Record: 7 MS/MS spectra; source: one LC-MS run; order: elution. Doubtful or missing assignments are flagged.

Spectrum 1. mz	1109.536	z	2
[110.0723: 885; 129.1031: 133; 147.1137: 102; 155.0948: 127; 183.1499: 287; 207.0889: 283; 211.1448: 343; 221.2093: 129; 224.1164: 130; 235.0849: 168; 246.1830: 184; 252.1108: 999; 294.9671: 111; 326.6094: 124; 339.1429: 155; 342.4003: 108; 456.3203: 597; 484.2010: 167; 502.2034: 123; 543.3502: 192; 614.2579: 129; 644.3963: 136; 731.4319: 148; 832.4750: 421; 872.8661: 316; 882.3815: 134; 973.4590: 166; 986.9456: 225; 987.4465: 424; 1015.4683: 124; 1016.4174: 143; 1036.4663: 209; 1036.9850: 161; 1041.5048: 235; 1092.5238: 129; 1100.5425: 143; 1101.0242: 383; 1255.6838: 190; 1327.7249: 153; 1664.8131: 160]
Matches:
1) HNSYTC(+57.02)EATH(+57.02)KTSTSPIVK (confidence 0.45)
2) HNSYTC(+57.02)EATHK(+57.02)TSTSPIVK (confidence 0.25)
Observed mass: 2217.057 Da
Marked peaks (first sequence): imm H = 110.0723 | y1-H2O+ = 129.1031 | y1+ = 147.1137 | internal PI-CO = 183.1499 | internal PI = 211.1448 | a2+ = 224.1164 | b2-NH3+ = 235.0849 | y2+ = 246.1830 | b2+ = 252.1108 | b3+ = 339.1429 | y4+ = 456.3203 | b4-H2O+ = 484.2010 | b4+ = 502.2034 | y5+ = 543.3502 | y6+ = 644.3963 | y7+ = 731.4319 | y8+ = 832.4750 | b15-H2O++ = 872.8661 | b17++ = 986.9456 | b17++ isotope = 987.4465 | b18++ = 1036.4663 | precursor-H2O++ = 1100.5425 | precursor-NH3++ = 1101.0242 | y11+ = 1255.6838

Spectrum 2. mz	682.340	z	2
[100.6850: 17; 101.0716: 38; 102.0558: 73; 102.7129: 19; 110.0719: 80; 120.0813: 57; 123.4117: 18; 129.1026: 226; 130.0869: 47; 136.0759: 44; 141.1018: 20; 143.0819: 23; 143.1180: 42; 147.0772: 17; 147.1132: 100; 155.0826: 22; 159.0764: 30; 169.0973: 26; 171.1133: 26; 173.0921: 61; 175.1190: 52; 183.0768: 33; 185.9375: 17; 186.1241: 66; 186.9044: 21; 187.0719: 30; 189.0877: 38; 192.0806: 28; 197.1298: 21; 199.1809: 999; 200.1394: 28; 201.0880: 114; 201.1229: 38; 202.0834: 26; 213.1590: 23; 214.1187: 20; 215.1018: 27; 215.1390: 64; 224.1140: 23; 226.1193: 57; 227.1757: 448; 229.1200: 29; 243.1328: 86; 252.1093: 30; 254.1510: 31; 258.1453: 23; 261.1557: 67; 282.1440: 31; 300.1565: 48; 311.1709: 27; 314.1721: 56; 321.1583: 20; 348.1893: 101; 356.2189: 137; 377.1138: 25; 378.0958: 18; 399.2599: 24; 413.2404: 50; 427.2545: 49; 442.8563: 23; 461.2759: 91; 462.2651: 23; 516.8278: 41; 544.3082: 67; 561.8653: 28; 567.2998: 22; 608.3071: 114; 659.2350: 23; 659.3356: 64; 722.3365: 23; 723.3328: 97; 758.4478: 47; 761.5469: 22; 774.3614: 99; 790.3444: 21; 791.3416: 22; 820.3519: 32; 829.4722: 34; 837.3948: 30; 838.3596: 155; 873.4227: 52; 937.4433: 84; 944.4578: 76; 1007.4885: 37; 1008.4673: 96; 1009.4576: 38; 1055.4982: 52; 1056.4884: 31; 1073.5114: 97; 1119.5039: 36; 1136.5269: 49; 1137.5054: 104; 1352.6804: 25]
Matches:
1) LIEAVDN(+0.98)M(+15.99)LSNK (confidence 0.99)
Formula: C57H98N14O22S | Calculated mass: 1362.6701 Da | Observed mass: 1362.665 Da
Marked peaks: imm E = 102.0558 | y1-H2O+ = 129.1026 | y1-NH3+ = 130.0869 | internal AV-CO = 143.1180 | y1+ = 147.1132 | internal AV = 171.1133 | internal EA-CO = 173.0921 | internal EA-H2O = 183.0768 | a2+ = 199.1809 | internal EA = 201.0880 | internal LS = 201.1229 | internal SN = 202.0834 | internal VD = 215.1018 | internal IE-CO = 215.1390 | b2+ = 227.1757 | internal IE = 243.1328 | y2+ = 261.1557 | internal EAV-H2O = 282.1440 | internal EAV = 300.1565 | internal IEA = 314.1721 | y3+ = 348.1893 | b3+ = 356.2189 | internal DN(+0.98)M(+15.99) = 378.0958 | a4+ = 399.2599 | internal IEAV = 413.2404 | b4+ = 427.2545 | y4+ = 461.2759 | y5-CH4SO+ = 544.3082 | y5+ = 608.3071 | y6-CH4SO+ = 659.3356 | y6+ = 723.3328 | y7-CH4SO+ = 774.3614 | y7-H2O+ = 820.3519 | y7+ = 838.3596 | y8+ = 937.4433 | y9+ = 1008.4673 | y10-CH4SO+ = 1073.5114 | y10-H2O+ = 1119.5039 | y10+ = 1137.5054

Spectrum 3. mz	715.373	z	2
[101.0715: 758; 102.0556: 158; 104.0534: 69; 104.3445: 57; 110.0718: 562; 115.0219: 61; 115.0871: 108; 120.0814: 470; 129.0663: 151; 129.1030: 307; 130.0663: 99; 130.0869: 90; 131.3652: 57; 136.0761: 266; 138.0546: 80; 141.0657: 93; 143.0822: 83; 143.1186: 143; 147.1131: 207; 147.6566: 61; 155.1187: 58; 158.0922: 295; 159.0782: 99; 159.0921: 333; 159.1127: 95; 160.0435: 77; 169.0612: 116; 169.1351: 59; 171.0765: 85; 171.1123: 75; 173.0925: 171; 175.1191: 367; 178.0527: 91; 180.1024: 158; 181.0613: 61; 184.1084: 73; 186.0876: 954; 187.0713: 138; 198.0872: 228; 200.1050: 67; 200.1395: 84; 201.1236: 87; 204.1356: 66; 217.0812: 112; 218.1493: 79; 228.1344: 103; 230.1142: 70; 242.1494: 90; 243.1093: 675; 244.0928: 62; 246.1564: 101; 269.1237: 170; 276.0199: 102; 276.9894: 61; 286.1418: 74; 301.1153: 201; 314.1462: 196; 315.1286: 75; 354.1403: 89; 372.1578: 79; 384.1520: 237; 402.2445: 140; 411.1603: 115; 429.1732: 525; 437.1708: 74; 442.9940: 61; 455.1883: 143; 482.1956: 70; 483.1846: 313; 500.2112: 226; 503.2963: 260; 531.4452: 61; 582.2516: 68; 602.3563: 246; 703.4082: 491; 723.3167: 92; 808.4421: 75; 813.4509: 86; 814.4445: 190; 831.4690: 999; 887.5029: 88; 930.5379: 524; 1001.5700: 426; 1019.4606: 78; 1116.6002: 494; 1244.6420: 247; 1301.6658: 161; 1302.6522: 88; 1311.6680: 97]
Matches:
1) (+57.02)-AGGADAVQTVTGGLR (confidence 0.65)
Observed mass: 1428.731 Da
Marked peaks: a1+ = 101.0715 | b1+ = 129.0663 | internal TG-H2O = 141.0657 | internal AV-CO = 143.1186 | a2+ = 158.0922 | internal TG = 159.0782 | internal AV = 171.1123 | y1+ = 175.1191 | b2+ = 186.0876 | internal AD = 187.0713 | internal VQ-CO = 200.1395 | internal TV = 201.1236 | internal VQ = 228.1344 | internal QT = 230.1142 | b3+ = 243.1093 | internal GAD = 244.0928 | internal DAV = 286.1418 | internal GGAD = 301.1153 | b4+ = 314.1462 | internal GADA = 315.1286 | y4+ = 402.2445 | b5-H2O+ = 411.1603 | b5+ = 429.1732 | b6-H2O+ = 482.1956 | b6+ = 500.2112 | y5+ = 503.2963 | y6+ = 602.3563 | y7+ = 703.4082 | y8-H2O+ = 813.4509 | y8-NH3+ = 814.4445 | y8+ = 831.4690 | y9+ = 930.5379 | y10+ = 1001.5700 | y11+ = 1116.6002

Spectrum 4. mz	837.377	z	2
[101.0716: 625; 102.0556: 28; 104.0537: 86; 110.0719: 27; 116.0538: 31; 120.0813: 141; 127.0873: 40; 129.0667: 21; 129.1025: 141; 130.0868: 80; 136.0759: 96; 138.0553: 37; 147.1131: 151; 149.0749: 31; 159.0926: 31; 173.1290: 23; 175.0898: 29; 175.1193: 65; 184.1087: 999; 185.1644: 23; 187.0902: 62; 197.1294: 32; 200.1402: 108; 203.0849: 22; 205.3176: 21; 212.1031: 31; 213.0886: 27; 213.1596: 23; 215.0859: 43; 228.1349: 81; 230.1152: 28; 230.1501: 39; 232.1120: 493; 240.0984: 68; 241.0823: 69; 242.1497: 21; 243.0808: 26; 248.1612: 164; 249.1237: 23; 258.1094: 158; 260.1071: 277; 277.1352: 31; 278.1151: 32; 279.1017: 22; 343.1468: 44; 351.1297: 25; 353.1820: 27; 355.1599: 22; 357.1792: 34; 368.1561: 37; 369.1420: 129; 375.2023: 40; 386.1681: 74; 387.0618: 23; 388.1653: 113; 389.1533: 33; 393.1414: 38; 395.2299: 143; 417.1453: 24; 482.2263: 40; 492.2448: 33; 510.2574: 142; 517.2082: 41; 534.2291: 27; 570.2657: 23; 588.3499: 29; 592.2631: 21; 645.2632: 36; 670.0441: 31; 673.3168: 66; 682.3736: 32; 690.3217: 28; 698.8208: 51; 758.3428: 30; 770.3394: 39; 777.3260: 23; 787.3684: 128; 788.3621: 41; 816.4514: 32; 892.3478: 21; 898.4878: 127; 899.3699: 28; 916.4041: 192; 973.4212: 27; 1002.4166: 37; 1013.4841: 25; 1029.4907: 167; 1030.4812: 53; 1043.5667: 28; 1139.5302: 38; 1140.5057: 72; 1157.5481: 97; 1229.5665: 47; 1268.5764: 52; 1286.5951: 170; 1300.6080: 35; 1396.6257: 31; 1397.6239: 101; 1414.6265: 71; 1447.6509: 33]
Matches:
1) (+57.02)-AMQEQLENYDFTK (confidence 0.80)
2) AM(+57.02)QEQLENYDFTK (confidence 0.10)
Observed mass: 1672.739 Da
Marked peaks (first sequence): a1+ = 101.0716 | imm E = 102.0556 | imm M = 104.0537 | imm F = 120.0813 | b1+ = 129.0667 | y1-H2O+ = 129.1025 | y1-NH3+ = 130.0868 | imm Y = 136.0759 | y1+ = 147.1131 | internal QE-CO = 230.1152 | y2-H2O+ = 230.1501 | a2+ = 232.1120 | internal QE-H2O = 240.0984 | internal QL = 242.1497 | y2+ = 248.1612 | internal FT = 249.1237 | internal QE = 258.1094 | b2+ = 260.1071 | internal NY = 278.1151 | internal LEN = 357.1792 | internal QEQ-H2O = 368.1561 | internal QEQ = 386.1681 | b3+ = 388.1653 | internal NYD = 393.1414 | y3+ = 395.2299 | y4-H2O+ = 492.2448 | y4+ = 510.2574 | b4+ = 517.2082 | b5+ = 645.2632 | y5+ = 673.3168 | y11-H2O++ = 698.8208 | y6-NH3+ = 770.3394 | y6+ = 787.3684 | y7+ = 916.4041 | y8+ = 1029.4907 | y9-H2O+ = 1139.5302 | y9+ = 1157.5481 | y10-H2O+ = 1268.5764 | y10+ = 1286.5951 | y11-NH3+ = 1397.6239

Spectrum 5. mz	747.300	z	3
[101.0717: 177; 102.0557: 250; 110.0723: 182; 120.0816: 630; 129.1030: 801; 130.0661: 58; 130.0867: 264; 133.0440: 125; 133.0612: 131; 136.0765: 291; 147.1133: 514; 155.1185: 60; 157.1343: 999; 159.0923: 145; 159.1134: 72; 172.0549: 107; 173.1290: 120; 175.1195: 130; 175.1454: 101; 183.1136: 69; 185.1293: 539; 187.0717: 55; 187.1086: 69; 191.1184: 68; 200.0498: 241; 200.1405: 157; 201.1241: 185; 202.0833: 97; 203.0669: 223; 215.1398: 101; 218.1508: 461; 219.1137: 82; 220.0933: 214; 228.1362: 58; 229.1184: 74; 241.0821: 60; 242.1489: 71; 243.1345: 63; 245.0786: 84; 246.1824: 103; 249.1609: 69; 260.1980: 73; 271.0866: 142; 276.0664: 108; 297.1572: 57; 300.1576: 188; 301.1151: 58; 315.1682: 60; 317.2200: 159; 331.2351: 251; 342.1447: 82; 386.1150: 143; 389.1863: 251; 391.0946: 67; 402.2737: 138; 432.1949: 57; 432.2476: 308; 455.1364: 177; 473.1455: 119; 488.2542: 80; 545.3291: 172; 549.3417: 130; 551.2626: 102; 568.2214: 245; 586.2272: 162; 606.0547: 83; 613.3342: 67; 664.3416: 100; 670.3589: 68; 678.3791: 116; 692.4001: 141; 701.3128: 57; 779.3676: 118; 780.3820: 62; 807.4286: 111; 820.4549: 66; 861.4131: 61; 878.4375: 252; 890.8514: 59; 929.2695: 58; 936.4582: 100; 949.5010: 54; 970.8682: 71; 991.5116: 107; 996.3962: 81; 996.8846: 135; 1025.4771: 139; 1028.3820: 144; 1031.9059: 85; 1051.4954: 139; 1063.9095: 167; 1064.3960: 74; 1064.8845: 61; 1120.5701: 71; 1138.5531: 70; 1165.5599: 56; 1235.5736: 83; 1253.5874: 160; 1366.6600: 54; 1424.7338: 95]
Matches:
1) LADC(+57.02)DC(+57.02)DGM(+15.99)LDEEEFALAK and a sodium ion in place of a proton (+21.982 Da), position not fixed by the fragments (confidence 0.90)
Observed mass: 2238.878 Da
Marked peaks: imm E = 102.0557 | imm F = 120.0816 | y1-H2O+ = 129.1030 | y1-NH3+ = 130.0867 | imm C(cam) = 133.0440 | y1+ = 147.1133 | a2+ = 157.1343 | b2+ = 185.1293 | y2-H2O+ = 200.1405 | y2-NH3+ = 201.1241 | y2+ = 218.1508 | b3+ = 300.1576 | y3+ = 331.2351 | y4+ = 402.2737 | y5+ = 549.3417 | y6+ = 678.3791 | y7+ = 807.4286 | y15++ = 890.8514 | b8+ = 929.2695 | y8+ = 936.4582 | y16++ = 970.8682 | y17++ = 1028.3820 | y18-CH4SO++ = 1031.9059 | y9+ = 1051.4954 | y18++ = 1063.9095

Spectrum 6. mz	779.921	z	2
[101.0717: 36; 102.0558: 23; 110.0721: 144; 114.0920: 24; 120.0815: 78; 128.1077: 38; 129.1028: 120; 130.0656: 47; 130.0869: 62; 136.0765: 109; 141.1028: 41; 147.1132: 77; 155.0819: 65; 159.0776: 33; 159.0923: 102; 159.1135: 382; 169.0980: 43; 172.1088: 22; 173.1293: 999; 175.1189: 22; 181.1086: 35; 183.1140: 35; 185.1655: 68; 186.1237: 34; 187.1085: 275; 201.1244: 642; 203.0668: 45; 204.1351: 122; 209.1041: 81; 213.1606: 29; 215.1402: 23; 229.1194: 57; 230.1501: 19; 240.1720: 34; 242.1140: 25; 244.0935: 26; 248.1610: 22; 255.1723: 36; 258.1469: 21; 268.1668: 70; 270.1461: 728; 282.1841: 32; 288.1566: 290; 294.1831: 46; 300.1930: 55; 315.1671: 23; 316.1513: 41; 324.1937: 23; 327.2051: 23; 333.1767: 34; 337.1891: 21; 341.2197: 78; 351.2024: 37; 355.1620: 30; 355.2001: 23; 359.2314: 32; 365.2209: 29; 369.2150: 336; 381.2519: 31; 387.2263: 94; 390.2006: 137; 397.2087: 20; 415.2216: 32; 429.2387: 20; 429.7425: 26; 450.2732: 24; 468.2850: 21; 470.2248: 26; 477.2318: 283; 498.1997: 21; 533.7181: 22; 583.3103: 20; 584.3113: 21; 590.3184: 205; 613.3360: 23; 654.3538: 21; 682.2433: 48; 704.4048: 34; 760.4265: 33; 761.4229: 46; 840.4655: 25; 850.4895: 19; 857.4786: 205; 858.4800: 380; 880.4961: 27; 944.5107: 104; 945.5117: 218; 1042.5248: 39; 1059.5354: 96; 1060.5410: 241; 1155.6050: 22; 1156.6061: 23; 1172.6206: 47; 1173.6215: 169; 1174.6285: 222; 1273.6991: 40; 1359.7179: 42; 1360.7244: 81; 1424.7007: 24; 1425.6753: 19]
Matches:
1) SISVIDSPGILSGE(+57.02)K (confidence 0.60)
2) SISVIDSPGILSGEK(+57.02) (confidence 0.15)
Observed mass: 1557.827 Da
Marked peaks (first sequence): y1-H2O+ = 129.1028 | y1-NH3+ = 130.0869 | y1+ = 147.1132 | internal PG = 155.0819 | internal SV-CO = 159.1135 | internal SV-H2O = 169.0980 | a2+ = 173.1293 | b2-H2O+ = 183.1140 | internal VI-CO = 185.1655 | internal SV = 187.1085 | b2+ = 201.1244 | internal DS = 203.0668 | internal VI = 213.1606 | internal ID = 229.1194 | internal SPG = 242.1140 | internal GE(+57.02) = 244.0935 | internal LSG = 258.1469 | internal PGI = 268.1668 | b3-H2O+ = 270.1461 | internal ISV-H2O = 282.1841 | b3+ = 288.1566 | internal ISV = 300.1930 | y2-H2O+ = 315.1671 | y2-NH3+ = 316.1513 | y2+ = 333.1767 | internal SPGI = 355.2001 | a4+ = 359.2314 | b4-H2O+ = 369.2150 | internal PGIL = 381.2519 | b4+ = 387.2263 | y3+ = 390.2006 | internal SVID = 415.2216 | y8++ = 429.2387 | internal PGILS = 468.2850 | y4+ = 477.2318 | y5+ = 590.3184 | y7+ = 760.4265 | y8+ = 857.4786 | y9+ = 944.5107 | y10+ = 1059.5354 | y11-NH3+ = 1155.6050 | y11-NH3+ isotope = 1156.6061 | y11+ = 1172.6206

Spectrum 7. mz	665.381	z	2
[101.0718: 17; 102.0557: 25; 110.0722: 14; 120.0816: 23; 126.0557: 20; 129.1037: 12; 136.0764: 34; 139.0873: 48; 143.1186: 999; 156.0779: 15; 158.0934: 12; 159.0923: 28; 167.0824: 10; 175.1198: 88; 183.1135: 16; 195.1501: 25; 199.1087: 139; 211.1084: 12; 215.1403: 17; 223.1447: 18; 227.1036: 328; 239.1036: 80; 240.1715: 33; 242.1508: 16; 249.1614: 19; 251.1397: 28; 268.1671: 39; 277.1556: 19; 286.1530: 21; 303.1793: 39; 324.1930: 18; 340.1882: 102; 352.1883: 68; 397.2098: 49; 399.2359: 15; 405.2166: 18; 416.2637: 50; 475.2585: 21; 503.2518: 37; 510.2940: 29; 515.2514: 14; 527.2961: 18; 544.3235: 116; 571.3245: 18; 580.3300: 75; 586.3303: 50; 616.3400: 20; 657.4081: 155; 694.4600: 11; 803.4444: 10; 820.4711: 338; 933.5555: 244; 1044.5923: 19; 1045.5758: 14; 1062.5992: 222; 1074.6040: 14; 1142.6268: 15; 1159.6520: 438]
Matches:
1) (+57.02)-LPEIYIQLQR (confidence 0.85)
Formula: C61H100N16O17 | Calculated mass: 1328.7452 Da | Observed mass: 1328.747 Da
Marked peaks: imm Q = 101.0718 | imm E = 102.0557 | imm Y = 136.0764 | a1+ = 143.1186 | y1-NH3+ = 158.0934 | y1+ = 175.1198 | internal PE-CO = 199.1087 | internal PE = 227.1036 | a2+ = 240.1715 | internal IQ = 242.1508 | internal IY-CO = 249.1614 | b2+ = 268.1671 | internal IY = 277.1556 | y2-NH3+ = 286.1530 | y2+ = 303.1793 | internal PEI = 340.1882 | b3+ = 397.2098 | y3-NH3+ = 399.2359 | internal YIQ = 405.2166 | y3+ = 416.2637 | internal PEIY = 503.2518 | b4+ = 510.2940 | y4-NH3+ = 527.2961 | y4+ = 544.3235 | y9-H2O++ = 571.3245 | y9++ = 580.3300 | internal PEIYI = 616.3400 | y5+ = 657.4081 | y6-NH3+ = 803.4444 | y6+ = 820.4711 | y7+ = 933.5555 | y8-H2O+ = 1044.5923 | y8-NH3+ = 1045.5758 | y8+ = 1062.5992 | y9-NH3+ = 1142.6268 | y9+ = 1159.6520

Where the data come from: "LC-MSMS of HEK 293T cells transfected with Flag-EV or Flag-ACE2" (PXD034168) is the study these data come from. The biological material was derived from Homo sapiens. Affinity purification–mass spectrometry to identify proteins interacting with the SARS-CoV-2 entry receptor ACE2. HEK293T cells were transfected with Flag-tagged ACE2 or Flag empty vector, lysates were immunoprecipitated with anti-FLAG beads, and the whole gel lane was analysed in two replicates per condition. Conditions of this sample: strain: HEK293T; material: cell lysate; genotype: Flag empty vector; treatment: bait: none (Flag empty vector control); extract: anti-FLAG M2 immunoprecipitation, whole gel lane. Protease for the digest: trypsin. MS2 spectra: HCD, acquired on Q Exactive HF.